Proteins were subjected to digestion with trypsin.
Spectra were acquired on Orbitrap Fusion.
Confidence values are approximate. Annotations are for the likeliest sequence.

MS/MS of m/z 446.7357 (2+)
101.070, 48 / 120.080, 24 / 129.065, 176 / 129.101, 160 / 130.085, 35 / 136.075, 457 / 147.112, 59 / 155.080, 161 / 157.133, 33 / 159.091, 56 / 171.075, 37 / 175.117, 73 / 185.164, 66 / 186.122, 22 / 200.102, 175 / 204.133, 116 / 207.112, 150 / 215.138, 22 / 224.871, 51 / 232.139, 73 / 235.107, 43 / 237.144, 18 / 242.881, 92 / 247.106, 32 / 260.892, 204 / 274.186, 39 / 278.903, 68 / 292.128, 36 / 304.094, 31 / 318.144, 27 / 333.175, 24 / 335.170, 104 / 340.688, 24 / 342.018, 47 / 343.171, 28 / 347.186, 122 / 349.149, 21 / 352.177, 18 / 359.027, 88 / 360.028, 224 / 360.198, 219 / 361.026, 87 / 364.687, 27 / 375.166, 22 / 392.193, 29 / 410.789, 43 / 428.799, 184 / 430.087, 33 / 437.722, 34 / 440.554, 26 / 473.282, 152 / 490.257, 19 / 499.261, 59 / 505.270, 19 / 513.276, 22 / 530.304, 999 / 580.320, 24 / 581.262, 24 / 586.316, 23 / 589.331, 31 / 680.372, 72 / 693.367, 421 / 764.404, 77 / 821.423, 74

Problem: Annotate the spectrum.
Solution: a2 at 101.070 | b2 at 129.065 | immonium Y at 136.075 | y1 at 175.117 | b3 at 200.102 | AY-CO internal at 207.112 | y2 at 232.139 | AY internal at 235.107 | y4++ at 237.144 | GAY internal at 292.128 | y3-NH3 at 343.171 | y6++ at 347.186 | GAYG internal at 349.149 | y3 at 360.198 | p-H2O++ at 437.722 | y4 at 473.282 | y5-NH3 at 513.276 | y5 at 530.304 | y6 at 693.367 | y7 at 764.404 | y8 at 821.423

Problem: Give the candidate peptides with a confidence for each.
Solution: AGAYGIQGR
Reliability: almost certain
Not ruled out: none

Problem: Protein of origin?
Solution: dTTP/UTP pyrophosphatase (maf, A0A3E2VIL0, Enterocloster citroniae), residues 159 to 167; it is shared, with other genes numbering 2.

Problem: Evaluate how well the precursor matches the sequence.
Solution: Compared with the calculated m/z (446.7354), the error amounts to +0.7 ppm.